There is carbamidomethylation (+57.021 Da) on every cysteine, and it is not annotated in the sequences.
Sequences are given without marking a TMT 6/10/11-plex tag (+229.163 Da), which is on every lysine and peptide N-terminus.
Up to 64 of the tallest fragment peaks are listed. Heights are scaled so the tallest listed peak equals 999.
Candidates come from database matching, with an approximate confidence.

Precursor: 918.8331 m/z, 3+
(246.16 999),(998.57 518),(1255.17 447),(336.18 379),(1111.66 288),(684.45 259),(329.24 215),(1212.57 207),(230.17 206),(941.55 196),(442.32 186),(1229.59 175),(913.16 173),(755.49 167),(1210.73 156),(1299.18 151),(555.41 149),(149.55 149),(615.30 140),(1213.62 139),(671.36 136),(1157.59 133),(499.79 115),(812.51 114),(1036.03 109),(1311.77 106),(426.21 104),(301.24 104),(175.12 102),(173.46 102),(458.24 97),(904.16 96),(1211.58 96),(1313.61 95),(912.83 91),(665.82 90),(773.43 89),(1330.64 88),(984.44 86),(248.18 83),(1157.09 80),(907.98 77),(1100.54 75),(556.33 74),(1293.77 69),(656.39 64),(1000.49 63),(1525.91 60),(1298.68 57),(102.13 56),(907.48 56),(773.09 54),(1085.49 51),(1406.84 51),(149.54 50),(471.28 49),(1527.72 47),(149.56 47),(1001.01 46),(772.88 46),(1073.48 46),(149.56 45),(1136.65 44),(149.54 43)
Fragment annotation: y1 175.12, intact tag 230.17, y2 246.16, a1 301.24, b1 329.24, y6++ 336.18, int DGRP 426.21, b2 442.32, y4 458.24, b3 555.41, y12++ 615.30, y13++ 665.82, y6 671.36, b4 684.45, b5 755.49, y15++ 772.88, b6 812.51, y18++ 907.48, y18++ iso1 907.98, precursor-H2O+++ 912.83, precursor-NH3+++ 913.16, b7 941.55, b8 998.57, y21++ 1036.03, y22++ 1100.54, b9 1111.66, y23++ 1157.09, y23++ iso1 1157.59, b10 1210.73, y12-H2O 1211.58, y12-NH3 1212.57, y24++ 1213.62, y12 1229.59, b23++ 1255.17, b11-H2O 1293.77, b11 1311.77, y13-NH3 1313.61, y13 1330.64, b12-H2O 1406.84, b13 1525.91
Candidate: VLLEAGEGLVTITPTTGSDGRPDAR
Probability correct: 0.99
Modifications: only the fixed ones; Elemental formula: C115[13C]4H201N32[15N]O41; Monoisotopic mass: 2753.4762 Da; Intensity explained: 80%; Protein match: Dipeptidyl peptidase 3 (DPP3, Q9NY33); Location: 578-602

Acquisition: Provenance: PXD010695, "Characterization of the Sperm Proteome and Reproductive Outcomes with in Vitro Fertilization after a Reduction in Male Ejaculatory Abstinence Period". The analysed material came from Homo sapiens. Conditions of this sample: material: sperm from semen; clinical group: normal. Peptides were generated by digestion with trypsin. Mass spectrometer: Orbitrap Fusion. Fragmentation method: HCD.